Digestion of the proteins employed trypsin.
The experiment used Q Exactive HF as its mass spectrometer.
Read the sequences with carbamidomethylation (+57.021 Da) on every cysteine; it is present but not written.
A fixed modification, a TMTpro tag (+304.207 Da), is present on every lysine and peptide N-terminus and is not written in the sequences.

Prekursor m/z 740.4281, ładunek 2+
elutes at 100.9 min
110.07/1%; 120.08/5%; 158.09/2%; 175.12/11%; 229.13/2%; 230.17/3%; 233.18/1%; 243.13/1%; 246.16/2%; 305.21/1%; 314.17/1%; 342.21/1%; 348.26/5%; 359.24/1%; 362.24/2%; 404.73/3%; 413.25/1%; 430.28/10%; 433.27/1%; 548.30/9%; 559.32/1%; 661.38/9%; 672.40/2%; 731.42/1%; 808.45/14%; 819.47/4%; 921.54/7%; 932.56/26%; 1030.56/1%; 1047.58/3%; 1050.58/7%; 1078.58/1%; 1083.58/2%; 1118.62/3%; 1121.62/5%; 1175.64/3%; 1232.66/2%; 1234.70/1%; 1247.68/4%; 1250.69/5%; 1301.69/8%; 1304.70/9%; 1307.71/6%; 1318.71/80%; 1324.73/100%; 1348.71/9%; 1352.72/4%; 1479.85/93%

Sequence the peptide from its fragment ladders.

Since the precursor at m/z 740.4281 has charge 2+, its neutral mass is 1478.842 Da.

y series read C-terminus first; origin at water plus a proton (19.018):
y1 175.12: +156.10 = R
y2 246.16: +71.04 = A
y3 359.24: +113.08 = L/I
y4 430.28: +71.04 = A
y5 559.32: +129.04 = E
y6 672.40: +113.08 = L/I
y7 819.47: +147.07 = F
y8 932.56: +113.09 = L/I
y9 1047.58: +115.02 = D
y10 1118.62: +71.04 = A
What is left from the last y ion to MH+: 361.23 = G with the terminal +304.21

b series, N-terminal residue first, counted from a proton (1.007):
b1 362.24: +361.23 = G with the terminal +304.21
b2 433.27: +71.03 = A
b3 548.30: +115.03 = D
b4 661.38: +113.08 = L/I
b5 808.45: +147.07 = F
b6 921.54: +113.09 = L/I
b7 1050.58: +129.04 = E
b8 1121.62: +71.04 = A
b9 1234.70: +113.08 = L/I
How far from the last b ion to MH+ minus water? 227.14 = a gap (could be A + R, or L/I + N, or Q + V, in either order)

Peptide match GADIFLEALAR; calc. mass 1478.842 Da. Caveat: nothing in these steps tells L from I.

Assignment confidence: almost certain
Identified fragments: {"1479.85": "precursor", "932.56": "y8", "808.45": "b5", "175.12": "y1", "430.28": "y4", "548.30": "b3", "661.38": "b4", "921.54": "b6", "1050.58": "b7", "120.08": "immonium F", "1121.62": "b8", "819.47": "y7", "1047.58": "y9", "1118.62": "y10", "229.13": "y2-NH3", "672.40": "y6", "362.24": "b1", "246.16": "y2", "158.09": "y1-NH3", "1234.70": "b9", "559.32": "y5", "1030.56": "y9-NH3", "433.27": "b2", "731.42": "precursor-H2O++", "305.21": "tag ion", "342.21": "y3-NH3", "359.24": "y3", "314.17": "LEA internal", "413.25": "y4-NH3"}